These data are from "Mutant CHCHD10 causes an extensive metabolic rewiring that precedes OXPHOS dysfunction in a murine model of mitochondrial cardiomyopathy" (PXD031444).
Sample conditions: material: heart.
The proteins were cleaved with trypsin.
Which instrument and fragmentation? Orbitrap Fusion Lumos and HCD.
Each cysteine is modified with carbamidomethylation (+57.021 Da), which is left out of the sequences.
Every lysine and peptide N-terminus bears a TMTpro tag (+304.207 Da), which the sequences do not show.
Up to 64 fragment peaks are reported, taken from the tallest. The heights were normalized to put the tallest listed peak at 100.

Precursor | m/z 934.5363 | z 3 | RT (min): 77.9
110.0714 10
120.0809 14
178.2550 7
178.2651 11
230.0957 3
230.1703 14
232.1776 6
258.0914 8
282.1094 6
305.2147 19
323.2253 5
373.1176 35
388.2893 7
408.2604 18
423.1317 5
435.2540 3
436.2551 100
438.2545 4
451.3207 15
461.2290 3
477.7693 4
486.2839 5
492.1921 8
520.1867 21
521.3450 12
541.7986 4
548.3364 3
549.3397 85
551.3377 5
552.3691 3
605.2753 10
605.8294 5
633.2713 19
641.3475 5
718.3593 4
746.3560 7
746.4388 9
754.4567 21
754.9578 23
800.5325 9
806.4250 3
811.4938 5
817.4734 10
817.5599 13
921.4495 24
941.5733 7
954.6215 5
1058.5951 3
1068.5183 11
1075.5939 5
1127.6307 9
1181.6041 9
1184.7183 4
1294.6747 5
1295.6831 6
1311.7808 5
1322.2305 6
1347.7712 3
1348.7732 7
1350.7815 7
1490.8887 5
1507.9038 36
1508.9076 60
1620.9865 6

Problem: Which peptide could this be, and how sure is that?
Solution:
  MIPCDFLIPVQTQHPIRK, almost certain

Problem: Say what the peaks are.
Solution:
  451.3207 y1
  817.5599 y4
  954.6215 y5
  1311.7808 y8
  1507.9038 y10
  754.4567 y10^2
  1620.9865 y11
  436.2551 b1
  549.3397 b2
  806.4250 b4
  921.4495 b5
  1068.5183 b6
  1181.6041 b7
  800.5325 y4-NH3
  1490.8887 y10-NH3
  408.2604 a1
  521.3450 a2
  230.0957 int. PC-CO
  258.0914 int. PC
  373.1176 int. PCD
  423.1317 int. CDF
  520.1867 int. PCDF
  633.2713 int. PCDFL
  746.3560 int. PCDFLI
  110.0714 immonium H
  120.0809 immonium F
  305.2147 intact tag
  754.9578 y10^2 isotope
  1508.9076 y10 isotope

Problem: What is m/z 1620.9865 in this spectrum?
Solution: You are looking at y11 at m/z 1620.9865, which corresponds to the last 11 residues (IPVQTQHPIRK), charge 1+.